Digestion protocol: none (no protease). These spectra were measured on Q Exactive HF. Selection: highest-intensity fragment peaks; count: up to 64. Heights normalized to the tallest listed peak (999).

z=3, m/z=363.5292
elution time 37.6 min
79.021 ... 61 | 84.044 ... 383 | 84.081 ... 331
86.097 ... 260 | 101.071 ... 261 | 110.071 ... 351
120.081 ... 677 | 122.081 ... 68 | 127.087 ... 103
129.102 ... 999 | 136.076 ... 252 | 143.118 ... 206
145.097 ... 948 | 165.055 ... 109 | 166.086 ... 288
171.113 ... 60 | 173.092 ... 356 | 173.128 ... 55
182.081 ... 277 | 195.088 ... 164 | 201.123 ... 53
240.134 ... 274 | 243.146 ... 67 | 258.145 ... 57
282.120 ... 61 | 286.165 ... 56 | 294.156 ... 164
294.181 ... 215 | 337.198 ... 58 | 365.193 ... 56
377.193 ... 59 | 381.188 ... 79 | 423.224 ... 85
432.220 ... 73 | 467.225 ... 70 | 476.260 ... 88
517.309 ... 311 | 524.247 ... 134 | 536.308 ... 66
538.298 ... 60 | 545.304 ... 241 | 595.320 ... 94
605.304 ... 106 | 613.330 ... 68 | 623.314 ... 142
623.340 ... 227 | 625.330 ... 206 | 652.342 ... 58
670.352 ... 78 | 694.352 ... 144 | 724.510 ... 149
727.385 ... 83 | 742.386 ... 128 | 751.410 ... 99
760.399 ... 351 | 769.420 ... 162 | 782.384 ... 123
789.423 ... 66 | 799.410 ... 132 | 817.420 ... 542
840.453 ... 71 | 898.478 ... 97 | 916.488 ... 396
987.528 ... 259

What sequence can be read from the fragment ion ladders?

The uncharged mass of the precursor at m/z 363.5292 (3+) is 1087.566 Da.

The y ladder begins at 19.018 (water plus a proton) and is read from the C-terminus:
y1 166.086: +147.068 = F
y2 294.181: +128.095 = K
y3 423.224: +129.043 = E
y4 536.308: +113.084 = L/I
y5 623.340: +87.032 = S
y6 760.399: +137.059 = H
y7 817.420: +57.021 = G
y8 916.488: +99.068 = V
y9 987.528: +71.040 = A
From the last y ion to the intact peptide (MH+): 101.05 = T

Answer: the peptide is TAVGHSIEKF, with calculated mass 1087.566 Da. Note that the steps do not separate L from I.

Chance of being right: 99%
Labelled peaks: 166.09 is y1; 294.18 is y2; 423.22 is y3; 536.31 is y4; 623.34 is y5; 760.40 is y6; 817.42 is y7; 916.49 is y8; 987.53 is y9; 173.09 is b2; 742.39 is y6-H2O; 799.41 is y7-H2O; 898.48 is y8-H2O; 145.10 is a2; 143.12 is internal AV-CO; 171.11 is internal AV; 173.13 is internal SI-CO; 195.09 is internal GH; 201.12 is internal SI; 240.13 is internal EK-H2O; 258.15 is internal EK; 282.12 is internal GHS; 294.16 is internal VGH; 365.19 is internal AVGH; 381.19 is internal VGHS; 467.23 is internal HSIE; 84.04 is E-H2O immonium; 84.08 is K-NH3 immonium; 86.10 is L/I immonium; 110.07 is H immonium; 120.08 is F immonium